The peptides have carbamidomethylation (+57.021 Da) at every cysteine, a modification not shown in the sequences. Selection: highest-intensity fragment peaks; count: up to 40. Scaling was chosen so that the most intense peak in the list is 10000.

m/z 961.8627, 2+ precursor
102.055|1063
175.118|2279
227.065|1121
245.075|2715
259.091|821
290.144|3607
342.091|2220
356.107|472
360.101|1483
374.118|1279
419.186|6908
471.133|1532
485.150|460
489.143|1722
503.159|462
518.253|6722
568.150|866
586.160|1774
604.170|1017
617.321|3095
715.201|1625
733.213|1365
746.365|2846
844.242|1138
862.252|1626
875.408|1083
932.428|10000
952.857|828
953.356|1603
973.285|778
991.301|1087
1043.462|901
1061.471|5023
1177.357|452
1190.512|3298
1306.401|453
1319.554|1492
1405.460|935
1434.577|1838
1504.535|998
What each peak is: a1 (102.055); y1 (175.118); b2-H2O (227.065); b2 (245.075); EE internal (259.091); y2 (290.144); b3-H2O (342.091); EDE-H2O internal (356.107); b3 (360.101); EDE internal (374.118); y3 (419.186); b4-H2O (471.133); b4 (489.143); EDEE internal (503.159); y4 (518.253); b5-H2O (586.160); b5 (604.170); y5 (617.321); b6-H2O (715.201); b6 (733.213); y6 (746.365); b7-H2O (844.242); b7 (862.252); y7 (875.408); y8 (932.428); prec-H2O^2 (952.857); prec-NH3^2 (953.356); b8-H2O (973.285); b8 (991.301); y9-H2O (1043.462); y9 (1061.471); b10 (1177.357); y10 (1190.512); b11 (1306.401); y11 (1319.554); b12 (1405.460); y12 (1434.577); b13 (1504.535)
Sequence: EDDEDEEEGEEVVEDR
Confidence in the match: 99%
Competing matches: none in contention
Molecular formula: C74H111N19O41; Monoisotopic mass: 1921.7185 Da; Explained intensity: 98%; Cleavages seen: 14 of 15; Protein's organism: Homo sapiens; Order not shown by the fragments: E1-D2

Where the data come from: The sample comes from Homo sapiens. The study characterizes chondroitin sulfate linkage and heavy-chain cross-linkage region glycopeptides of the inter-alpha-trypsin inhibitor complex (bikunin) from human plasma, urine and cerebrospinal fluid. Tryptic glycopeptides were enriched by strong anion exchange with stepwise NaCl elution, partially depolymerized with chondroitinase ABC, and analyzed by LC-MS/MS under varying HCD conditions, including sodium adduct analysis and beta elimination. Recorded for this sample: material: urine. MS/MS fragmentation: HCD.